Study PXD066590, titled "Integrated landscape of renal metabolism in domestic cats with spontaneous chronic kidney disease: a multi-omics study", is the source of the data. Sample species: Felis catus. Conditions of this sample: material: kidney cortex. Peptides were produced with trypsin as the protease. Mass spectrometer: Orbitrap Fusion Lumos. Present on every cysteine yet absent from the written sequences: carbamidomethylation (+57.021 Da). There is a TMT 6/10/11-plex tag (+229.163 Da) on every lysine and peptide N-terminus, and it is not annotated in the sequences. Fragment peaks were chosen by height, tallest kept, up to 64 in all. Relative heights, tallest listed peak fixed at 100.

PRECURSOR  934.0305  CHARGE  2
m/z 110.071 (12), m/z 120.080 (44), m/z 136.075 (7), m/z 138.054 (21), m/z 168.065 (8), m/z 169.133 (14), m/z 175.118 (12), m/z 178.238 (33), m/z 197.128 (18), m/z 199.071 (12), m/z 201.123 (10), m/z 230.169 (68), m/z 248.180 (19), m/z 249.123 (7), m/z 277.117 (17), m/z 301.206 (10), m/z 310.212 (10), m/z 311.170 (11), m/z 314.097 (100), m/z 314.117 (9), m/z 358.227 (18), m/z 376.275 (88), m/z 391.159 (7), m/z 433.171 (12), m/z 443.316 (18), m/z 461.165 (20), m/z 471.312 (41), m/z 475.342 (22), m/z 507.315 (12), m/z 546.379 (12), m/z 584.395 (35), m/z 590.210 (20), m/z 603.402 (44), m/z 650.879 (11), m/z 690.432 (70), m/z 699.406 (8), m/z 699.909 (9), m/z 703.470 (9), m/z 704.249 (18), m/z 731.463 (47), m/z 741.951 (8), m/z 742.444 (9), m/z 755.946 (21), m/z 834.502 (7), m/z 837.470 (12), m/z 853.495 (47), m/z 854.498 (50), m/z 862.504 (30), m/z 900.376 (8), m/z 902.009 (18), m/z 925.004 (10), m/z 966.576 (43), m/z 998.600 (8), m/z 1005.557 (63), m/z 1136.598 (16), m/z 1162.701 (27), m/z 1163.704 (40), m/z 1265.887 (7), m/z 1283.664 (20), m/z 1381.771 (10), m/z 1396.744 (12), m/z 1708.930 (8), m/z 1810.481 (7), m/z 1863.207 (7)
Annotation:
376.275: y1
507.315: y2
837.470: y5
1005.557: y7
1136.598: y8
1283.664: y9
1396.744: y10
301.206: b1
358.227: b2
471.312: b3
584.395: b4
731.463: b5
862.504: b6
443.316: a3
703.470: a5
120.080: imm F
230.169: cleaved tag
Sequences that fit:
- AGIIFMPATTQMK [confident]
Modifications: only the fixed ones
Formula: C79[13C]8H145N17[15N]2O21S2
Calculated monoisotopic mass: 1866.0513 Da
Precursor mass error: -2.6 ppm
Share of listed intensity explained: 38%
Bond coverage: 9 of 12
From protein: medium-chain acyl-CoA ligase (ACSM1, A0ABI7Z394)
Neutral mass: 1866.046 Da